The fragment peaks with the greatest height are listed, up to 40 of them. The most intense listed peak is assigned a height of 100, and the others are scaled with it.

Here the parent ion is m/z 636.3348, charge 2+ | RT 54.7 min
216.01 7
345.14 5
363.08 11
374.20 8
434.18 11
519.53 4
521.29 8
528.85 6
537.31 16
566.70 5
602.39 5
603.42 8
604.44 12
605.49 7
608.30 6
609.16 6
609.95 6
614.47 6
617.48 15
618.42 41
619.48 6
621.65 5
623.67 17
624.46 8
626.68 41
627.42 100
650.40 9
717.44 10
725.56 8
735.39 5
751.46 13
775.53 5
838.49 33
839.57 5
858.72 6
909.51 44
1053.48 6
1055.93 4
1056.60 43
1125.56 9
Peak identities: y4 374.20 | y5 537.31 | y6 650.40 | y7 751.46 | y8 838.49 | y9 909.51 | y10 1056.60 | y10^2 528.85 | b2 216.01 | b3 363.08 | b4 434.18 | b5 521.29 | b7 735.39 | b11 1125.56 | b3-H2O 345.14 | b7-H2O 717.44 | precursor-H2O^2 627.42 | y8 isotope 839.57
Best match: NTFASTLYGGIK [99%]
Formula: C58H90N14O18; Explained intensity: 60%; Protein: Oligopeptidase F (CD630_32690, Q180B4)

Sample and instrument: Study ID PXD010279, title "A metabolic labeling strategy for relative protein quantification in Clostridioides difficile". Organism: Clostridioides difficile 630. Recorded for this sample: strain: 630Δerm; material: cells; extract: cytosolic protein fraction; medium: brain heart infusion (BHI) complex medium; time: late exponential phase; internal standard: 15N-labelled cells grown on 15N-CDCM. The protease used was trypsin. Tandem mass spectra were obtained on LTQ Orbitrap Velos by means of CID fragmentation. Fragment masses are of low resolution, good to about 0.5 m/z.